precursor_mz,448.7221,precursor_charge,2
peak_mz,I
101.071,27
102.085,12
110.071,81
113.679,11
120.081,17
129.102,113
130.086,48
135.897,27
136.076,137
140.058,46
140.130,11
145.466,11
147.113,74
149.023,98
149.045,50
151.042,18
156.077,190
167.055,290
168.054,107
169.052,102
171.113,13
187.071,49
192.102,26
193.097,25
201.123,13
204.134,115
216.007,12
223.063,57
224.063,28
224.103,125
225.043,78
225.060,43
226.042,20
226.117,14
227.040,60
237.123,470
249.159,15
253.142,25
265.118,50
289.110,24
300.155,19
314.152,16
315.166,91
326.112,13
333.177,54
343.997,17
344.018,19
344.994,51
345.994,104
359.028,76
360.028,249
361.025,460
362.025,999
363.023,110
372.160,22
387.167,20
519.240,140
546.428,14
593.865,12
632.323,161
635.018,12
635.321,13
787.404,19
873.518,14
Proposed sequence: TYLGEEGK - 0.99
Formula: C39H61N9O15
Calculated mass: 895.4287 Da
Mass error: +1.0 ppm
Share of listed intensity explained: 27%
Cleavages seen: 5 of 7
Organism: Mus musculus
Precursor neutral mass: 895.430 Da
Order not fixed by the main ion series: T1-Y2, G4-E5
Fragment assignments: 147.11 y1 | 204.13 y2 | 333.18 y3 | 519.24 y5 | 632.32 y6 | 265.12 b2 | 129.10 y1-18 | 130.09 y1-17 | 315.17 y3-18 | 237.12 a2 | 300.16 internal LGE | 136.08 Y immonium

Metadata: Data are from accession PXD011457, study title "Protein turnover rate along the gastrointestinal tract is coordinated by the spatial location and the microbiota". Species of origin: Mus musculus. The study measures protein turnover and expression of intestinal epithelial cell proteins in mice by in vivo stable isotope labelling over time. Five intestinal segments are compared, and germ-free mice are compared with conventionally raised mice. Experimental condition: fraction: SAX fraction pH 3. Proteolysis: trypsin. Fragmentation technique: HCD.